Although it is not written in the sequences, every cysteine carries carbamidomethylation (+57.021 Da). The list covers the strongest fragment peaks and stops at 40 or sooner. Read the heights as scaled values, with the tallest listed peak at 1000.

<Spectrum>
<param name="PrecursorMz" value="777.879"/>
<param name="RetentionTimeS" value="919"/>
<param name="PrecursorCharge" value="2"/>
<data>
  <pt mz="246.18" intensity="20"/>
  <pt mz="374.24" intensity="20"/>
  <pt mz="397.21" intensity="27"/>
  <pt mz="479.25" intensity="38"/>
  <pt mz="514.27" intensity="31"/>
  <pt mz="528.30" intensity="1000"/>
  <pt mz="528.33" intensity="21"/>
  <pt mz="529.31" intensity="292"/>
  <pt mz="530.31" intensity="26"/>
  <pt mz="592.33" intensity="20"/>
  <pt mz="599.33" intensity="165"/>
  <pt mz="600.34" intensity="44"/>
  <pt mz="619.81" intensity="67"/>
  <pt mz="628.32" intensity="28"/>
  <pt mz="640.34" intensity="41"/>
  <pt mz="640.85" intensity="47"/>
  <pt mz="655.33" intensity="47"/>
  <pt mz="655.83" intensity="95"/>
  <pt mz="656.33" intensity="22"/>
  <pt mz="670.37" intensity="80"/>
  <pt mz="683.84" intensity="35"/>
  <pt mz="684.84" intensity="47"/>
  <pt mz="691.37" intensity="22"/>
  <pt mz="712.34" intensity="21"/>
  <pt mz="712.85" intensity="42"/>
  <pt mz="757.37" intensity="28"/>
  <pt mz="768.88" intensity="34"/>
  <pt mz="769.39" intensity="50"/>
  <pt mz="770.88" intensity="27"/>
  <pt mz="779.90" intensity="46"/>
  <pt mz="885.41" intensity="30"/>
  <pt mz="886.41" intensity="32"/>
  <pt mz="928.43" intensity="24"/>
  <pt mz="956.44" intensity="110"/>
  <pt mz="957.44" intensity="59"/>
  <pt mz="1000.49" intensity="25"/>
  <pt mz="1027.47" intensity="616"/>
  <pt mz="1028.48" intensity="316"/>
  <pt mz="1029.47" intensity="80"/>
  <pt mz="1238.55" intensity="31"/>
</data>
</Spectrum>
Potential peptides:
1) AAEAREQEAAPGGAGGL	99%
PTMs: none; Formula: C63H103N21O25; Calculated monoisotopic mass: 1553.7434 Da; Bonds covered: 9 of 16; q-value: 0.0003; Protein match: Microtubule-associated protein 6 (MAP6, Q96JE9); Location: 209-225; Species: Homo sapiens; Measured neutral mass: 1553.743 Da
Peak assignments:
246.18: y3
374.24: y5
514.27: b10++
528.30: y7
599.33: y8
619.81: b13++
628.32: b6
655.33: b14++
670.37: y9
683.84: b15++
712.34: b16++
768.88: p-H2O++
885.41: b8
928.43: a9
956.44: b9
957.44: b9 M+1
1027.47: b10
1028.48: b10 M+1
1238.55: b13

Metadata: The material is from Homo sapiens. Conditions of this sample: material: neural retina; clinical group: healthy (no visual impairment). Digestion: chymotrypsin. These spectra were measured on timsTOF Pro 2. Fragment m/z values are accurate only to about 0.5.